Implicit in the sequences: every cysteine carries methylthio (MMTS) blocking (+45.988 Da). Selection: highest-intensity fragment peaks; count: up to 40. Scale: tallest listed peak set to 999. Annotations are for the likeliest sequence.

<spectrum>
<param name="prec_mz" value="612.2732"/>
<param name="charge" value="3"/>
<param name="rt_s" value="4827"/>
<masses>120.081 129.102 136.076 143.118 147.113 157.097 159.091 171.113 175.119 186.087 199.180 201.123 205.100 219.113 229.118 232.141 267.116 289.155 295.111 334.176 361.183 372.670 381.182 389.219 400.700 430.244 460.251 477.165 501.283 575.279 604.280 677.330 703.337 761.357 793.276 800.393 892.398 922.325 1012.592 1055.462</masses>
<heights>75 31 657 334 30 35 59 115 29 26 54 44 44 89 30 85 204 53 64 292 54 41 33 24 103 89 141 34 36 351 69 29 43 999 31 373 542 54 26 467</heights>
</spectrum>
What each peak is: 147.113 is y1 +K, 430.244 is y3 +PW, 501.283 is y4 +A, 703.337 is y6 +SD, 800.393 is y7 +P, 400.700 is y7++, 477.165 is b4, 793.276 is b7 +MGQ, 922.325 is b8 +E, 129.102 is y1-H2O, 205.100 is a2, 159.091 is Imm-W
Suggested sequence: TMDEMGQEIPSDAPWK
Reliability: 99%
Other candidates: nothing close
Modifications: none; Mass error: +3.5 ppm; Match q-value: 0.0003; From protein: Amine oxidase [flavin-containing] B (Maob, P19643); Organism: Rattus norvegicus; Measured neutral mass: 1833.798 Da

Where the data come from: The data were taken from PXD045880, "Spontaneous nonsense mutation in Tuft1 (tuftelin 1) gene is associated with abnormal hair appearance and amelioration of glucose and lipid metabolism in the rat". The sample comes from Rattus norvegicus. The sample: strain: BXH6 recombinant inbred; material: liver; genotype: wild type. The digesting enzyme was trypsin. Fragmentation was carried out by HCD, with Orbitrap Exploris 480 as the instrument.